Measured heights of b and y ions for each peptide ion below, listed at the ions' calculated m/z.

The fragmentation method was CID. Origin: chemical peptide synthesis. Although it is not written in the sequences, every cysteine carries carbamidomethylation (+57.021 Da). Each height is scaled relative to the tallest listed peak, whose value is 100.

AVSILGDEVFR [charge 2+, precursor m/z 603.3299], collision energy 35
258.145 4 b_3
322.187 10 y_2
371.229 10 b_4
418.219 3 y_7++
421.256 6 y_3
474.761 1 y_8++
484.313 21 b_5
518.277 17 y_9++
541.334 3 b_6
550.298 4 y_4
567.811 1 y_10++
656.361 2 b_7
665.325 11 y_5
722.347 100 y_6
785.404 2 b_8
835.431 39 y_7
884.472 4 b_9
948.515 5 y_8
1031.541 2 b_10
1035.547 16 y_9

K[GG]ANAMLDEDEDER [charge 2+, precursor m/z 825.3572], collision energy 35
304.162 42 y_2
314.182 20 b_2
419.188 9 y_3
428.225 14 b_3
429.711 2 b_7++
454.167 3 y_7++
499.262 19 b_4
548.231 23 y_4
630.303 35 b_5
663.258 26 y_5
743.387 46 b_6
792.301 44 y_6
858.414 25 b_7
907.328 91 y_7
987.456 13 b_8
1020.412 100 y_8
1102.483 14 b_9
1151.452 72 y_9
1222.489 40 y_10
1231.526 7 b_10
1336.532 75 y_11
1346.553 41 b_11
1407.569 8 y_12
1475.595 7 b_12

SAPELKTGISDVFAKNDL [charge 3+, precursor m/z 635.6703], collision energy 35
245.137 2 y_4++
247.129 2 y_2
354.190 2 y_6++
361.172 3 y_3
385.172 1 b_4
403.724 2 y_7++
449.256 3 b_9++
461.237 2 y_8++
489.267 12 y_4
492.772 5 b_10++
498.256 3 b_5
504.753 5 y_9++
550.285 10 b_11++
560.304 20 y_5
561.295 11 y_10++
589.806 2 y_11++
599.819 33 b_12++
626.351 27 b_6
673.354 21 b_13++
704.378 3 y_13++
707.372 37 y_6
708.872 21 b_14++
727.398 6 b_7
760.920 6 y_14++
772.920 26 b_15++
784.420 6 b_8
806.441 6 y_7
825.441 2 y_15++
829.941 24 b_16++
873.967 1 y_16++
887.455 100 b_17++
897.504 7 b_9
909.486 1 y_17++
921.468 2 y_8
984.536 2 b_10
1008.500 3 y_9
1099.563 2 b_11
1198.631 1 b_12